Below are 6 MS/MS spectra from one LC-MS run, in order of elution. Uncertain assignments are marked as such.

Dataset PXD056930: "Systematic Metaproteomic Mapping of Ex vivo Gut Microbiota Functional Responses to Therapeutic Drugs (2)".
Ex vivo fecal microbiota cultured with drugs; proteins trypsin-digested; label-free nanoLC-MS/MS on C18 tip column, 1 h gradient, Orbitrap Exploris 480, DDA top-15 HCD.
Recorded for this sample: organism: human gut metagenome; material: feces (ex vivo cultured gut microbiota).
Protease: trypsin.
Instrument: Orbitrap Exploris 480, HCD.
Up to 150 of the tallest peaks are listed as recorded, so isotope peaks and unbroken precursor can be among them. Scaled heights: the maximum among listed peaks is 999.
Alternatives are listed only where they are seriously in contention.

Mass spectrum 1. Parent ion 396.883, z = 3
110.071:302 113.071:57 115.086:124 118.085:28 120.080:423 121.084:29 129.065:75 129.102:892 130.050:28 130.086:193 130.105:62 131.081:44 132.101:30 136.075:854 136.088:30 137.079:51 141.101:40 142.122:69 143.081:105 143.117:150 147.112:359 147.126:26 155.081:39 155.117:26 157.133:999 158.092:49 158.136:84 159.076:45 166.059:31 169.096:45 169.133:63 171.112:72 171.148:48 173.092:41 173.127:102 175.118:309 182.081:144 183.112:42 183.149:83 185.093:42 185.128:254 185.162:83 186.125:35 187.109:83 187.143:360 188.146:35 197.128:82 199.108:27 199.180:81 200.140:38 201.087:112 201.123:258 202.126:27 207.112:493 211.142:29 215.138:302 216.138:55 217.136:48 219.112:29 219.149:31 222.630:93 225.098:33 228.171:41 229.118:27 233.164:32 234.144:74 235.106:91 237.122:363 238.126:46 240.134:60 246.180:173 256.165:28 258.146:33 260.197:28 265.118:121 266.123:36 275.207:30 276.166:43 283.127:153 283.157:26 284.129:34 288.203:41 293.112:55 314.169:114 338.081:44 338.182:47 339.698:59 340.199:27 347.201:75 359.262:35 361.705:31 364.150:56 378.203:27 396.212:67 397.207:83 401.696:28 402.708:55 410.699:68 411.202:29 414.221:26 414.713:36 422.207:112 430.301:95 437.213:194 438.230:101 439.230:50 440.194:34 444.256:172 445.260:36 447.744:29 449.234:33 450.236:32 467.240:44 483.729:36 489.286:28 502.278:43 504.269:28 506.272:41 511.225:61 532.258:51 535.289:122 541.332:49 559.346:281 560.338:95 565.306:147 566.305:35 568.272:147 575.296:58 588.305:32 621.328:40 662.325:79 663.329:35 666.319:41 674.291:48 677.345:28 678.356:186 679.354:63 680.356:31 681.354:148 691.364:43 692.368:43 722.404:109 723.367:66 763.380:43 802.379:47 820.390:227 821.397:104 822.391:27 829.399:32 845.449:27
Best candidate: AIAIGTSHGAYK 95%
Modified residues: none; Backbone bonds with an ion: 8 of 11; Neutral mass: 1187.627 Da
Annotation:
| m/z | ion |
|---|---|
| 147.112 | y1 |
| 438.230 | y4 |
| 575.296 | y5 |
| 662.325 | y6 |
| 763.380 | y7 |
| 820.390 | y8 |
| 410.699 | y8²⁺ |
| 467.240 | y9²⁺ |
| 185.128 | b2 |
| 256.165 | b3 |
| 129.102 | y1-H2O |
| 130.086 | y1-NH3 |
| 802.379 | y8-H2O |
| 401.696 | y8-H2O²⁺ |
| 157.133 | a2 |
| 228.171 | a3 |
| 266.123 | internal HGA |
| 110.071 | imm. H |
| 136.075 | imm. Y |
| 130.105 | y1-H2O isotope |
| 137.079 | imm. Y isotope |
| 158.136 | a2 isotope |
| 411.202 | y8²⁺ isotope |
| 439.230 | y4 isotope |
| 663.329 | y6 isotope |
| 821.397 | y8 isotope |

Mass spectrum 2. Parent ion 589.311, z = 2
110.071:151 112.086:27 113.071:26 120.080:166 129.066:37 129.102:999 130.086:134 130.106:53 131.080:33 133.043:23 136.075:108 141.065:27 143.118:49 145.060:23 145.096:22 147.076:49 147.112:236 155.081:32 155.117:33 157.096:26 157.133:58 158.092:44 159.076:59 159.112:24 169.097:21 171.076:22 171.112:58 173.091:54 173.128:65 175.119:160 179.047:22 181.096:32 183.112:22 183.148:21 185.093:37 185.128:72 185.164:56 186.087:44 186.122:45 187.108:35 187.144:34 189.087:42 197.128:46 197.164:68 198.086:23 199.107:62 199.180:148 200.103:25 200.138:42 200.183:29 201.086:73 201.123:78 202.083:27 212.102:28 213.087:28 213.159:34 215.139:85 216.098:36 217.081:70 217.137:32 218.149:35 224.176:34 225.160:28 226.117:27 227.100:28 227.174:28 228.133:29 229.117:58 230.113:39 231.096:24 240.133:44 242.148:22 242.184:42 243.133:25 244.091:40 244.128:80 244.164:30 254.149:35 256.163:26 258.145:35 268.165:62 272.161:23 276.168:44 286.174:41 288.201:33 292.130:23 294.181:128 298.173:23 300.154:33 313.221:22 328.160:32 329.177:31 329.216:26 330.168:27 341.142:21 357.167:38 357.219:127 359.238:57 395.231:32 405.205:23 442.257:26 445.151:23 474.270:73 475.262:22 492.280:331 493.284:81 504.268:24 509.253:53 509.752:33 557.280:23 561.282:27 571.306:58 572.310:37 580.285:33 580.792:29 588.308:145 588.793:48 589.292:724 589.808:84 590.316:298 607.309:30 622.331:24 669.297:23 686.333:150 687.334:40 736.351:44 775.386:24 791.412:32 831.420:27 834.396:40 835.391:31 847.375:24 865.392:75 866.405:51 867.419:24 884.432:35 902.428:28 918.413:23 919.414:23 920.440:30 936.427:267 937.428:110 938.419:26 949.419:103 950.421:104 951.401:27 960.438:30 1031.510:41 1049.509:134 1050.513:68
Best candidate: KLAEEDPTFK 99%
Modified residues: none; Backbone bonds with an ion: 9 of 9; Neutral mass: 1176.607 Da
Annotation:
| m/z | ion |
|---|---|
| 147.112 | y1 |
| 294.181 | y2 |
| 395.231 | y3 |
| 492.280 | y4 |
| 607.309 | y5 |
| 736.351 | y6 |
| 865.392 | y7 |
| 936.427 | y8 |
| 1049.509 | y9 |
| 242.184 | b2 |
| 313.221 | b3 |
| 442.257 | b4 |
| 571.306 | b5 |
| 686.333 | b6 |
| 884.432 | b8 |
| 1031.510 | b9 |
| 129.102 | y1-H2O |
| 130.086 | y1-NH3 |
| 276.168 | y2-H2O |
| 474.270 | y4-H2O |
| 847.375 | y7-H2O |
| 918.413 | y8-H2O |
| 919.414 | y8-NH3 |
| 224.176 | b2-H2O |
| 225.160 | b2-NH3 |
| 669.297 | b6-NH3 |
| 867.419 | b8-NH3 |
| 120.080 | imm. F |
| 130.106 | y1-H2O isotope |
| 493.284 | y4 isotope |
| 572.310 | b5 isotope |
| 687.334 | b6 isotope |
| 937.428 | y8 isotope |
| 1050.513 | y9 isotope |

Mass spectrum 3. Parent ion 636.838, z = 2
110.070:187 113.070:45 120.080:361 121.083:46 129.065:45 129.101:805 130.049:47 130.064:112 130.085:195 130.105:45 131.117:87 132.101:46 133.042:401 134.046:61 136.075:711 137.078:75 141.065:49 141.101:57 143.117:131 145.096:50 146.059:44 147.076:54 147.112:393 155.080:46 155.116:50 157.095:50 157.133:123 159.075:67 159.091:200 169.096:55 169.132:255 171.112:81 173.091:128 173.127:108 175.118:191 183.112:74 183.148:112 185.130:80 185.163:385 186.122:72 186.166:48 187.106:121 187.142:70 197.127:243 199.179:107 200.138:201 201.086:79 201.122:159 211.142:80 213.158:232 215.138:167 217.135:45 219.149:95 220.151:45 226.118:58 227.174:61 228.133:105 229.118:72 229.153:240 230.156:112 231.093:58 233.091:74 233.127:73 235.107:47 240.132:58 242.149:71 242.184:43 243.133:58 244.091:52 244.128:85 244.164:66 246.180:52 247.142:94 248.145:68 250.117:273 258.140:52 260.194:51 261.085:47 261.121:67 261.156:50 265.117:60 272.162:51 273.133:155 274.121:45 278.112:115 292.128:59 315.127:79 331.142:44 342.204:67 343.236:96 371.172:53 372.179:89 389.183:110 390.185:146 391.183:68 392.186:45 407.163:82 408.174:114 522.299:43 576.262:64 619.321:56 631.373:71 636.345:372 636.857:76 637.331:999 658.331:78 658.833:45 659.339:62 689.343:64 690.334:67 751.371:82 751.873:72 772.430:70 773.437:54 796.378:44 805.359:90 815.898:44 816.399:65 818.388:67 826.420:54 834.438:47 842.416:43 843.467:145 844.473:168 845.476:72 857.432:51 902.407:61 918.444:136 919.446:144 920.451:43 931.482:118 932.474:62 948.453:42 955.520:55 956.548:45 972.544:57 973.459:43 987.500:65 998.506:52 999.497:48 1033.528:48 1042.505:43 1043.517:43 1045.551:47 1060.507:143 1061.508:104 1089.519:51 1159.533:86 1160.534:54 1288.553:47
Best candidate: no peptide assigned
Neutral mass: 1271.661 Da

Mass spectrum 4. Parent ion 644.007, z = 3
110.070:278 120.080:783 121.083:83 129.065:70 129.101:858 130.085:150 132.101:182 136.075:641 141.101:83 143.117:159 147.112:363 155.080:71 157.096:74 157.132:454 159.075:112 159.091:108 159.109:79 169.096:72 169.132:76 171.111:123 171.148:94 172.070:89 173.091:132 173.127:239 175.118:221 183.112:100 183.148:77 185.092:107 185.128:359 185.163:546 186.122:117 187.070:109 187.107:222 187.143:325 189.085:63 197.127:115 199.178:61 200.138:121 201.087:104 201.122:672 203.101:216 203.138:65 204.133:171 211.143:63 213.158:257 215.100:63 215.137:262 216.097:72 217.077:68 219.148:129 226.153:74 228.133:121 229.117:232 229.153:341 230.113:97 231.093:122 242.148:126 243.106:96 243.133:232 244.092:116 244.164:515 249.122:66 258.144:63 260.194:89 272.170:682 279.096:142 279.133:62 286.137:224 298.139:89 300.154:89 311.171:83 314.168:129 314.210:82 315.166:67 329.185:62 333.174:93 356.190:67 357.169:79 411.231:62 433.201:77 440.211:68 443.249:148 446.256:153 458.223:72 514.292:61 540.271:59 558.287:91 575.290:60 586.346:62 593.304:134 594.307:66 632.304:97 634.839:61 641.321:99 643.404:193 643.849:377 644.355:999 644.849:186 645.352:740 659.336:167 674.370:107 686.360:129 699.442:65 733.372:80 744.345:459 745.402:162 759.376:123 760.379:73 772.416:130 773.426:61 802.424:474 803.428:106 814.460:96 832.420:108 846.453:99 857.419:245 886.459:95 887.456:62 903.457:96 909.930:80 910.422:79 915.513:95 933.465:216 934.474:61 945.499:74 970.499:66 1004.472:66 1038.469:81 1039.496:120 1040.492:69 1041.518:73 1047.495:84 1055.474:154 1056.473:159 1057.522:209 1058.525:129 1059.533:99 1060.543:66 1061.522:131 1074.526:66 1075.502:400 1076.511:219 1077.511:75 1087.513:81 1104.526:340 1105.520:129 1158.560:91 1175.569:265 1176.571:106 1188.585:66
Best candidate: KGGDTVTLNETDLTQIPK 90%
Modified residues: none; Backbone bonds with an ion: 12 of 17; Neutral mass: 1928.999 Da
Annotation:
| m/z | ion |
|---|---|
| 147.112 | y1 |
| 244.164 | y2 |
| 586.346 | y5 |
| 699.442 | y6 |
| 814.460 | y7 |
| 915.513 | y8 |
| 186.122 | b2 |
| 230.113 | b5²⁺ |
| 558.287 | b6 |
| 659.336 | b7 |
| 772.416 | b8 |
| 886.459 | b9 |
| 129.101 | y1-H2O |
| 130.085 | y1-NH3 |
| 226.153 | y2-H2O |
| 169.096 | b2-NH3 |
| 540.271 | b6-H2O |
| 641.321 | b7-H2O |
| 773.426 | b8 isotope |
| 887.456 | b9 isotope |

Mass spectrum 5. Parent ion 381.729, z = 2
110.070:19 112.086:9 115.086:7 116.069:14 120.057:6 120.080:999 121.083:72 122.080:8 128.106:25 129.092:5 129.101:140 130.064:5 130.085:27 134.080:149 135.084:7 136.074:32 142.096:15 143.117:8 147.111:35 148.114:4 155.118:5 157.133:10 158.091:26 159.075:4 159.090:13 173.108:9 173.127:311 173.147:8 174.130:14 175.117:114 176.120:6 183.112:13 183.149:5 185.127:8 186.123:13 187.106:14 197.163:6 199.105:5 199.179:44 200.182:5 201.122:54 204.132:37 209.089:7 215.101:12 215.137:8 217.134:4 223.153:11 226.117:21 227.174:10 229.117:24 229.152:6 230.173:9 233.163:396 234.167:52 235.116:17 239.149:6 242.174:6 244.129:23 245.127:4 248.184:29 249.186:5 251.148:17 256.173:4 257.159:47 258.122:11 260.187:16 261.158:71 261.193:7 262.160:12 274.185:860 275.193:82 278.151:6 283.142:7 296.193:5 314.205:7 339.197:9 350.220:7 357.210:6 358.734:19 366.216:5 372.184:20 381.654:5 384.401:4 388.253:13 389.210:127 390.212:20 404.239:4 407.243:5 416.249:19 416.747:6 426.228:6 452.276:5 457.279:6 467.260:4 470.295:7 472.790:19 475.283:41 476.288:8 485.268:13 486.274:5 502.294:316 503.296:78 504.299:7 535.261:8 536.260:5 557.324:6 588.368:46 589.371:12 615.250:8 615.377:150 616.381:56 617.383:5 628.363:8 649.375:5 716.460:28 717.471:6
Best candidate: LFLQGGK 60% or LFQGLGK 30%
Different peptides fit this precursor.
Neutral mass: 761.443 Da
Annotation under the best match:
| m/z | ion |
|---|---|
| 147.111 | y1 |
| 204.132 | y2 |
| 389.210 | y4 |
| 261.158 | b2 |
| 502.294 | b4 |
| 129.101 | y1-H2O |
| 130.085 | y1-NH3 |
| 186.123 | y2-H2O |
| 187.106 | y2-NH3 |
| 244.129 | y3-NH3 |
| 372.184 | y4-NH3 |
| 485.268 | b4-NH3 |
| 233.163 | a2 |
| 120.080 | imm. F |
| 121.083 | imm. F isotope |
| 148.114 | y1 isotope |
| 234.167 | a2 isotope |
| 262.160 | b2 isotope |
| 390.212 | y4 isotope |
| 486.274 | b4-NH3 isotope |
| 503.296 | b4 isotope |
| 504.299 | b4 2nd isotope |

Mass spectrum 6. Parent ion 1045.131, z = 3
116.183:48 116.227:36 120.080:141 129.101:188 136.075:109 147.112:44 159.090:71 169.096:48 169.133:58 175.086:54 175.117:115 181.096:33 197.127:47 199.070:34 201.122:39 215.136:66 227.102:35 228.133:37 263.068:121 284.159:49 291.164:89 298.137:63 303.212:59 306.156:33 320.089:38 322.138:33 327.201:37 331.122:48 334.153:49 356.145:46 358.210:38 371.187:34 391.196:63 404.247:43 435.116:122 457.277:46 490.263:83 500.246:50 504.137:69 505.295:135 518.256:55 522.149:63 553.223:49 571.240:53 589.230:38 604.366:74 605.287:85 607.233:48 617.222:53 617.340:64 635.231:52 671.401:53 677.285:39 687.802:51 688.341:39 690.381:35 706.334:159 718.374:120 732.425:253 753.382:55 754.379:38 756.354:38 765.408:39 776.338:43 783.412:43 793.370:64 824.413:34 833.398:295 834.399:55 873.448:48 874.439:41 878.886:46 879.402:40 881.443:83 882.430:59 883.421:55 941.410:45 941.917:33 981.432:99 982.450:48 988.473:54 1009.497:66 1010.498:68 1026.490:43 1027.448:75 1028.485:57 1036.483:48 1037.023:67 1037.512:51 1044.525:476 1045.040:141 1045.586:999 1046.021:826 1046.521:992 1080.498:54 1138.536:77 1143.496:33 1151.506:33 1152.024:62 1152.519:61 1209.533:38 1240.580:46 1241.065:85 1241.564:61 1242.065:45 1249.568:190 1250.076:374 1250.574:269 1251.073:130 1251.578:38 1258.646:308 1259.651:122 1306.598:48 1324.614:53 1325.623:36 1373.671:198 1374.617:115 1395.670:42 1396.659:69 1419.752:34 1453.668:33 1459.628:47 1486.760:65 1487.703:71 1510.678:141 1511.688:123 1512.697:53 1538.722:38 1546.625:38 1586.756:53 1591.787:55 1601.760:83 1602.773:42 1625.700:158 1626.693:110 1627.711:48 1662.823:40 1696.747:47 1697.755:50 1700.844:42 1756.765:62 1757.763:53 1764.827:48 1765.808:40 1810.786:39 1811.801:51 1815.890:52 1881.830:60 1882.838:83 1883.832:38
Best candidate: M(ox)DGDSLPVSSFVANAN(deam)GEWEQGASAYEKR via the M+1 peak 90%
Modified residues: oxidation on M1 and deamidation on N16; Backbone bonds with an ion: 20 of 28; Neutral mass: 3132.371 Da (M+1 peak)
Annotation:
| m/z | ion |
|---|---|
| 175.117 | y1 |
| 303.212 | y2 |
| 753.382 | y6 |
| 824.413 | y7 |
| 881.443 | y8 |
| 1009.497 | y9 |
| 1138.536 | y10 |
| 1324.614 | y11 |
| 1453.668 | y12 |
| 1510.678 | y13 |
| 1625.700 | y14 |
| 1696.747 | y15 |
| 1810.786 | y16 |
| 1881.830 | y17 |
| 941.410 | y17²⁺ |
| 1151.506 | y21²⁺ |
| 1249.568 | y23²⁺ |
| 263.068 | b2 |
| 320.089 | b3 |
| 435.116 | b4 |
| 522.149 | b5 |
| 635.231 | b6 |
| 1306.598 | y11-H2O |
| 982.450 | y18-NH3²⁺ |
| 1240.580 | y23-H2O²⁺ |
| 1241.065 | y23-NH3²⁺ |
| 199.070 | b2-CH4SO |
| 504.137 | b5-H2O |
| 617.222 | b6-H2O |
| 607.233 | a6 |
| 284.159 | internal PVS |
| 322.138 | internal SSF |
| 371.187 | internal PVSS |
| 518.256 | internal PVSSF |
| 120.080 | imm. F |
| 136.075 | imm. Y |
| 159.090 | imm. W |
| 754.379 | y6 isotope |
| 941.917 | y17²⁺ isotope |
| 1010.498 | y9 isotope |
| 1241.564 | y23-NH3²⁺ isotope |
| 1242.065 | y23-NH3²⁺ 2nd isotope |
| 1250.076 | y23²⁺ isotope |
| 1250.574 | y23²⁺ 2nd isotope |
| 1251.073 | y23²⁺ 3rd isotope |
| 1325.623 | y11 isotope |
| 1511.688 | y13 isotope |
| 1512.697 | y13 2nd isotope |
| 1626.693 | y14 isotope |
| 1697.755 | y15 isotope |
| 1811.801 | y16 isotope |
| 1882.838 | y17 isotope |
| 1883.832 | y17 2nd isotope |